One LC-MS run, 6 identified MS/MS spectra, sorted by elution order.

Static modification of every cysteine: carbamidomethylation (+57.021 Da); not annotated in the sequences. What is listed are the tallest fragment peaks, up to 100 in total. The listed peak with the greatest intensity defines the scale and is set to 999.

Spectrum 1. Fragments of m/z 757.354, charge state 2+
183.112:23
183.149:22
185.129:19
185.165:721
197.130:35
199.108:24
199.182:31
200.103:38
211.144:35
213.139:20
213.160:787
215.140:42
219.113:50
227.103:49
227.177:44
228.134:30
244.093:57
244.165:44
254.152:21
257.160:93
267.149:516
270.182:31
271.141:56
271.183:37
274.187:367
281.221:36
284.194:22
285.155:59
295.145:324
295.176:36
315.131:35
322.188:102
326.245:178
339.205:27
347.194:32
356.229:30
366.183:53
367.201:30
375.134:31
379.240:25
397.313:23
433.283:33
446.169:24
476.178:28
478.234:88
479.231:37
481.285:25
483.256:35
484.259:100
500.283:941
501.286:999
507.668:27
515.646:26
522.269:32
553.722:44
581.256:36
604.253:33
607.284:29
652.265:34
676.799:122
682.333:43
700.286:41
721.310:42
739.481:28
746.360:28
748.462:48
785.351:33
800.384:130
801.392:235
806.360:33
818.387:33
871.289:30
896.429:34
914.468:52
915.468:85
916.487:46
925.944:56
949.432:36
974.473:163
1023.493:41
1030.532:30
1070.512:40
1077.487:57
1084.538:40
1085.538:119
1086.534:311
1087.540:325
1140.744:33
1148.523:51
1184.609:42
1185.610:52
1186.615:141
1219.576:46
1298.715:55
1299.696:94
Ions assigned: 347.19 is y3 | 478.23 is y4 | 607.28 is y5 | 721.31 is y6 | 949.43 is y8 | 1077.49 is y10 | 1148.52 is y11 | 1219.58 is y12 | 295.15 is b2 | 366.18 is b3 | 267.15 is a2
Rank 1: FFAAGADLNEMAEK
Match probability: 90%

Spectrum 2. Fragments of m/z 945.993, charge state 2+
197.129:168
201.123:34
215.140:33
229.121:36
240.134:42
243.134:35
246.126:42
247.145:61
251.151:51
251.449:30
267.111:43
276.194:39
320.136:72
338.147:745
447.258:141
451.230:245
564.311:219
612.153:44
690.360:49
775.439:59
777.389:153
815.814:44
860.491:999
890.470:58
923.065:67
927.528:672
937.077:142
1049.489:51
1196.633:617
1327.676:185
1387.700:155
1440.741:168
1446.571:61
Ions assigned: 927.53 is y8 | 1196.63 is y11 | 1327.68 is y12 | 1440.74 is y13 | 338.15 is b3 | 451.23 is b4 | 564.31 is b5 | 320.14 is b3-H2O | 197.13 is int. PV | 201.12 is int. DI-CO | 229.12 is int. DI | 251.15 is int. HI | 267.11 is int. EH
Rank 1: AEHILMPGDIPVIQSDR
Match probability: 90%

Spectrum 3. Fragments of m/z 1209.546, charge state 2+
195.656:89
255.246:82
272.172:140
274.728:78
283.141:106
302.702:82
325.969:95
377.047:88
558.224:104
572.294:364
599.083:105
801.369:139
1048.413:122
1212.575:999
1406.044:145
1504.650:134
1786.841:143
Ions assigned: 272.17 is y2 | 572.29 is y4 | 801.37 is y6 | 1212.58 is y10 | 1786.84 is y15 | 1504.65 is b14 | 283.14 is int. NPA
Rank 1: MGIDTNPANYEPNSINDNWPR
Match probability: 90%

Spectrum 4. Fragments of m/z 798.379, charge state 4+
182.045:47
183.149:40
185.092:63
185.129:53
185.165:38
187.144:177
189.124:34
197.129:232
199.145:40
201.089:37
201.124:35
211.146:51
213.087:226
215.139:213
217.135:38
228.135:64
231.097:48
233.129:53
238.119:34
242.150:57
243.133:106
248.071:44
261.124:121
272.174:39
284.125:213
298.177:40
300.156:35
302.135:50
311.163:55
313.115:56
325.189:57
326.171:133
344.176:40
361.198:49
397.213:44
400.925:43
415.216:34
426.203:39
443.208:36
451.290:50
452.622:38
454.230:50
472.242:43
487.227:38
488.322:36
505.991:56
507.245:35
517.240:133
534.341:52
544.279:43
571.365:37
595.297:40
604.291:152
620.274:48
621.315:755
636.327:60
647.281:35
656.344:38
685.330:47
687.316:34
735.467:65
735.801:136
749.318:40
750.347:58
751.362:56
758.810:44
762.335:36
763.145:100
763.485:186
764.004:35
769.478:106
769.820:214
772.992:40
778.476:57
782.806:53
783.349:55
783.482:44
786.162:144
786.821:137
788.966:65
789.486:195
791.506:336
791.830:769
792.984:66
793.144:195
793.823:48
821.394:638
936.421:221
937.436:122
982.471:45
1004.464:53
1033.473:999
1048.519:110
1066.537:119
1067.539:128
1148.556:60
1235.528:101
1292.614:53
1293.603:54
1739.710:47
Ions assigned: 361.20 is y2 | 621.32 is y4 | 311.16 is y4²⁺ | 750.35 is y5 | 821.39 is y6 | 936.42 is y7 | 1033.47 is y8 | 517.24 is y8²⁺ | 1235.53 is y10 | 215.14 is b2 | 344.18 is b3 | 415.22 is b4 | 472.24 is b5 | 636.33 is b12²⁺ | 507.25 is y3-NH3 | 604.29 is y4-NH3 | 197.13 is b2-H2O | 326.17 is b3-H2O | 397.21 is b4-H2O | 454.23 is b5-H2O | 187.14 is a2 | 242.15 is int. AGL | 284.13 is int. PDA | 298.18 is int. PLS | 302.14 is int. TEA | 685.33 is int. PLSCVQ
Rank 1: ITEAGLAYAHPFPLSCVQSDPDAEPYWR
Match probability: 90%

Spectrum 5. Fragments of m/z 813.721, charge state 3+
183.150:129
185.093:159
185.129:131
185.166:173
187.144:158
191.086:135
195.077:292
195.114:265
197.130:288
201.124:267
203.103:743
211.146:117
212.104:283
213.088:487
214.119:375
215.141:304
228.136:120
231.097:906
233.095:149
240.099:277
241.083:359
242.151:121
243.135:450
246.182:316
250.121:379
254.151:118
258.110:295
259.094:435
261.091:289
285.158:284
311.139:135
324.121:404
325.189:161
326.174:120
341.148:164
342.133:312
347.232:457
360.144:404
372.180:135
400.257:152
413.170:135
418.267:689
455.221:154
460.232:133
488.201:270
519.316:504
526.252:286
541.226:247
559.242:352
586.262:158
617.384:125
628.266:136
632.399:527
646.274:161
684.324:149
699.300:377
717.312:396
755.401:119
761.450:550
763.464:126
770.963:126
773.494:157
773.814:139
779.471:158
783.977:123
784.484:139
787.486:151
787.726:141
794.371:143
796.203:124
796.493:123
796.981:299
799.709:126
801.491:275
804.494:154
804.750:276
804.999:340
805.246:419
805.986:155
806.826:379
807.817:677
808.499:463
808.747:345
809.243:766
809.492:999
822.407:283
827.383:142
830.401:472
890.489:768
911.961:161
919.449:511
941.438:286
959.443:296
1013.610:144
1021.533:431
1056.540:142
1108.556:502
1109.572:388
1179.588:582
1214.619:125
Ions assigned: 246.18 is y2 | 347.23 is y3 | 418.27 is y4 | 519.32 is y5 | 632.40 is y6 | 231.10 is b2 | 360.14 is b3 | 488.20 is b4 | 559.24 is b5 | 646.27 is b6 | 400.26 is y4-H2O | 201.12 is y4-NH3²⁺ | 213.09 is b2-H2O | 342.13 is b3-H2O | 541.23 is b5-H2O | 628.27 is b6-H2O | 203.10 is a2
Rank 1: TEEQASSVEQTAASMEQITATVK
Match probability: 90%

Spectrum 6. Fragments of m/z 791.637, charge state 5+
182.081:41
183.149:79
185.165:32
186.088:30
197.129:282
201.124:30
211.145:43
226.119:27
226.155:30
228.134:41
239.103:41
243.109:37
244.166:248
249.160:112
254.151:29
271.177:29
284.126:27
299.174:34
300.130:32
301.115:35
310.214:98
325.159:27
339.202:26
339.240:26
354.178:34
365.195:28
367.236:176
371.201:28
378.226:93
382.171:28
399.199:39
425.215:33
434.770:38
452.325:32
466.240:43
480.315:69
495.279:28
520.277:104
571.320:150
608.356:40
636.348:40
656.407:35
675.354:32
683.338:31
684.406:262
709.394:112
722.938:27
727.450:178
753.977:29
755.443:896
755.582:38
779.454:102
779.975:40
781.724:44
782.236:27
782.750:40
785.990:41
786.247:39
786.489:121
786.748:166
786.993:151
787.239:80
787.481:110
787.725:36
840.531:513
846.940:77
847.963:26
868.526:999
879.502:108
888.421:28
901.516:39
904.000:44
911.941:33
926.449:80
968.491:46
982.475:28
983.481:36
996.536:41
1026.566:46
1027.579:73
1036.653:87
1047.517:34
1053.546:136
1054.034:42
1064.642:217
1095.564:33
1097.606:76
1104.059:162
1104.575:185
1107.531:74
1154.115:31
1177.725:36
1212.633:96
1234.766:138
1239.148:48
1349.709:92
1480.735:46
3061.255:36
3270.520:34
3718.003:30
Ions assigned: 244.17 is y2 | 608.36 is y6 | 709.39 is y7 | 879.50 is y9 | 1026.57 is y10 | 1097.61 is y11 | 1212.63 is y12 | 1349.71 is y13 | 675.35 is y13²⁺ | 1480.74 is y14 | 846.94 is y16²⁺ | 1053.55 is y20²⁺ | 1104.06 is y21²⁺ | 1239.15 is y24²⁺ | 996.54 is y30³⁺ | 226.16 is y2-H2O | 339.24 is y3-H2O | 1095.56 is y21-NH3²⁺
Rank 1: RVTDALTIPVIGIGAGNVTDGQILVMHDAFGITGGHIPK
Match probability: 90%

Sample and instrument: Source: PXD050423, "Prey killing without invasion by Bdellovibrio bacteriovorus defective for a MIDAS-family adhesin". Recorded for this sample: organism: Escherichia coli prey with Bdellovibrio bacteriovorus predator; strain: B. bacteriovorus HD100 Δbd0875 on E. coli S17-1; material: empty bdelloplasts enriched by Percoll gradient; genotype: predator deletion of bd0875 (MIDAS adhesin). The digesting enzyme was trypsin. The mass spectrometer used was Q Exactive, with HCD as the fragmentation method.